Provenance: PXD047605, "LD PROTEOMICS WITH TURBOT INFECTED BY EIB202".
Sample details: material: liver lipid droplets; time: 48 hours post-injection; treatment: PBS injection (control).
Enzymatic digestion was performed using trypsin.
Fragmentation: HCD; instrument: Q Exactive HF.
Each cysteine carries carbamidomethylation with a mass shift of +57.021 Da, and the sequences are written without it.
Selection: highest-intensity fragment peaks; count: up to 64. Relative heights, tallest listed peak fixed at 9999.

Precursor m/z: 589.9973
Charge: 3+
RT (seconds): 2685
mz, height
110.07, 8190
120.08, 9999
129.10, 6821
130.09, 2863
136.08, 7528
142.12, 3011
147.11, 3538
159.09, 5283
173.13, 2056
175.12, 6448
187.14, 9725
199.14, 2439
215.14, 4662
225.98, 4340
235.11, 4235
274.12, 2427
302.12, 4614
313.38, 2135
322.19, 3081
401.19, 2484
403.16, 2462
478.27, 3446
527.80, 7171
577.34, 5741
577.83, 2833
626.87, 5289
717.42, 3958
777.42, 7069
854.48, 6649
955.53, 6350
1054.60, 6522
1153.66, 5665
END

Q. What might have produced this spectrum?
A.
1. LTDWVVVTHQTIVTR - very high, 99%

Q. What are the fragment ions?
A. a2 (187.14); H immonium (110.07); y9²⁺ (527.80); y13²⁺ (777.42); y7 (854.48); y9 (1054.60); y1 (175.12); y8 (955.53); y10²⁺ (577.34); y10 (1153.66); y11²⁺ (626.87); W immonium (159.09); b2 (215.14); int. DW (302.12); y6 (717.42); y8²⁺ (478.27); int. TDW (403.16); int. VV (199.14); int. DW-CO (274.12)

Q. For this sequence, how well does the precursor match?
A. Referenced to the computed m/z of 589.9966, the error is +1.2 ppm.